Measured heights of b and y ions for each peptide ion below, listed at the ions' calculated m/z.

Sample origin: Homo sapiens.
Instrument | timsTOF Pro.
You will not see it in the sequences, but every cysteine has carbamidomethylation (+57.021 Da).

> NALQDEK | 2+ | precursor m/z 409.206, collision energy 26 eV
276.155/91.7[y2] 391.182/70.4[y3] 519.241/71.3[y4] 632.325/100.0[y5] 703.362/9.3[y6]

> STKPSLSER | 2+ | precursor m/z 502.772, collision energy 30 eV
414.235/37.5[b4] 504.278/38.8[y4] 591.310/21.5[y5] 688.362/100.0[y6] 816.457/32.1[y7]

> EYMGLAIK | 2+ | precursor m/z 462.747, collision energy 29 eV
260.197/54.0[y2] 444.318/69.0[y4] 501.340/100.0[y5] 632.380/31.7[y6] 795.443/69.0[y7]

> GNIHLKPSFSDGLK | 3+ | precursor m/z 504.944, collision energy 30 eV
317.218/46.9[y3] 377.193/40.1[y7++] 380.727/50.0[b7++] 422.215/41.0[b4] 425.719/47.8[y8++]
432.245/24.3[y4] 489.766/44.1[y9++] 519.277/53.2[y5] 535.299/32.4[b5] 598.807/61.3[b11++]
614.838/37.8[y11++] 627.317/40.1[b12++] 663.394/24.8[b6] 666.346/31.1[y6] 671.380/32.4[y12++]
728.401/10.8[y13++] 753.378/73.4[y7] 850.430/100.0[y8] 978.525/18.5[y9] 1091.609/44.6[y10]
1253.627/67.1[b12]

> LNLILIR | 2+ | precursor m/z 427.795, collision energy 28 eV
228.134/31.3[b2] 288.203/54.8[y2] 401.287/81.1[y3] 454.302/40.6[b4] 514.371/55.3[y4]
627.455/23.5[y5] 741.498/100.0[y6]

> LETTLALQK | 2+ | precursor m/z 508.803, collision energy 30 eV
243.134/19.1[b2] 275.171/16.0[y2] 344.182/2.6[b3] 388.255/56.3[y3] 445.229/22.9[b4]
459.293/19.7[y4] 558.313/17.7[b5] 572.377/47.7[y5] 673.424/48.9[y6] 742.435/7.1[b7]
774.472/100.0[y7] 903.515/39.1[y8]

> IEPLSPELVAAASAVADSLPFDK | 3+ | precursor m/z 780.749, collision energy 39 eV
262.140/42.2[y2] 409.208/43.6[y3] 411.206/65.9[y7++] 453.271/37.0[b4] 506.261/43.6[y4]
540.303/67.3[b5] 619.345/12.8[y5] 637.356/100.0[b6] 706.377/27.0[y6] 766.398/42.2[b7]
821.404/10.9[y7] 879.482/30.3[b8] 892.441/29.9[y8] 991.509/73.0[y9] 1062.547/31.8[y10]
1120.625/22.8[b11] 1149.579/26.5[y11] 1220.616/23.7[y12] 1362.690/15.2[y14]

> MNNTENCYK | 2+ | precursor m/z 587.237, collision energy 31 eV
470.207/78.8[y3] 584.250/74.8[y4] 713.292/92.9[y5] 814.340/73.7[y6] 928.383/100.0[y7]

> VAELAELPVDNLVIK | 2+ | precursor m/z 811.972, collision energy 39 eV
300.155/50.0[b3] 413.239/60.4[b4] 613.319/60.4[b6] 726.403/100.0[b7] 897.540/84.1[y8]
1010.624/40.2[y9] 1139.667/51.2[y10] 1210.704/31.1[y11] 1323.788/20.7[y12]

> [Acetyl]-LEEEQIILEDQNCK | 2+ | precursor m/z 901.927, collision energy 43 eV
421.186/64.0[y3] 543.230/100.0[b4] 793.315/59.6[y6] 897.456/44.8[b7] 906.399/63.2[y7]
1010.540/37.5[b8] 1260.625/19.1[y10]

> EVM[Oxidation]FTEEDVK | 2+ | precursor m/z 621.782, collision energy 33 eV
246.181/100.0[y2] 361.208/72.9[y3] 619.293/62.0[y5] 720.341/66.7[y6] 867.409/58.2[y7]
997.382/54.2[b8] 1014.445/31.8[y8]

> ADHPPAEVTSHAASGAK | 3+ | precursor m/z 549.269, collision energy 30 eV
218.150/41.5[y2] 321.172/39.3[y7++] 324.130/34.1[b3] 362.203/30.0[y4] 433.241/15.6[y5]
504.278/28.9[y6] 518.236/18.2[b5] 529.267/45.6[y11++] 564.786/49.3[y12++] 589.273/11.9[b6]
613.312/100.0[y13++] 641.337/48.9[y7] 661.839/92.6[y14++] 714.829/60.0[b15++] 718.315/18.9[b7]
728.369/28.9[y8] 750.347/46.7[b16++] 817.384/23.7[b8] 829.416/14.4[y9] 918.432/23.7[b9]
928.485/32.2[y10] 1005.464/7.0[b10] 1128.564/28.5[y12] 1225.617/19.3[y13]

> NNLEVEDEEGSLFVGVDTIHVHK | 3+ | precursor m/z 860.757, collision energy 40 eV
229.093/55.4[b2] 342.177/100.0[b3] 383.240/46.7[y3] 425.233/78.8[y7++] 471.220/34.2[b4]
503.277/4.9[y9++] 520.299/32.1[y4] 570.288/88.0[b5] 626.346/35.3[y11++] 633.383/39.7[y5]
754.915/33.2[y14++] 814.358/38.0[b7] 849.458/41.8[y7] 883.957/63.6[y16++] 941.471/30.4[y17++]
943.400/12.5[b8] 948.526/34.8[y8] 1005.548/24.5[y9] 1005.992/59.8[y18++] 1055.526/37.5[y19++]
1072.443/40.8[b9] 1104.616/32.6[y10] 1120.047/70.7[y20++] 1176.589/37.0[y21++] 1217.580/16.3[b22++]
1251.684/21.2[y11]

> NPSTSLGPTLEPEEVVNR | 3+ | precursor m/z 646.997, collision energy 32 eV
421.722/100.0[y7++] 486.243/50.0[y8++] 487.215/31.3[b5] 657.320/52.5[b7] 745.384/30.3[y6]
842.437/38.4[y7] 1084.563/22.7[y9]